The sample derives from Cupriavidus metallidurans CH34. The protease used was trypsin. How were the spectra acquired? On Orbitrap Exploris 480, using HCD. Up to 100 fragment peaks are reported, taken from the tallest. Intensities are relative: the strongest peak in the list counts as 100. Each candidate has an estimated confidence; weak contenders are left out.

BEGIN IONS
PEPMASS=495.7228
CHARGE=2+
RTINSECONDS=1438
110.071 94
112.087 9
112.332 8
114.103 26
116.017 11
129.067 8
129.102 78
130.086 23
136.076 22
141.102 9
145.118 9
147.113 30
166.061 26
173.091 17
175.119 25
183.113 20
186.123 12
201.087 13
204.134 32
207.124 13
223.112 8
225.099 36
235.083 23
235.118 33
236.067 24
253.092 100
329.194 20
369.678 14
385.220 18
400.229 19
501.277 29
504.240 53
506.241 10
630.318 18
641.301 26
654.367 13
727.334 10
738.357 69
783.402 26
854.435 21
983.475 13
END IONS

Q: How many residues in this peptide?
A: A total of 10 residues.

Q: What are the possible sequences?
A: DHPHGGGEGK, probability 0.99

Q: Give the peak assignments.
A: 147.113 is y1 | 204.134 is y2 | 504.240 is y6 | 641.301 is y7 | 738.357 is y8 | 369.678 is y8^2 | 253.092 is b2 | 129.102 is y1-18 | 130.086 is y1-17 | 186.123 is y2-18 | 235.083 is b2-18 | 225.099 is a2 | 207.124 is HP-28 internal | 235.118 is HP internal | 110.071 is imm(H)

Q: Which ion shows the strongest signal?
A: The peak at m/z 253.092 is assigned to b2, which represents the first 2 residues (DH), charge 1+.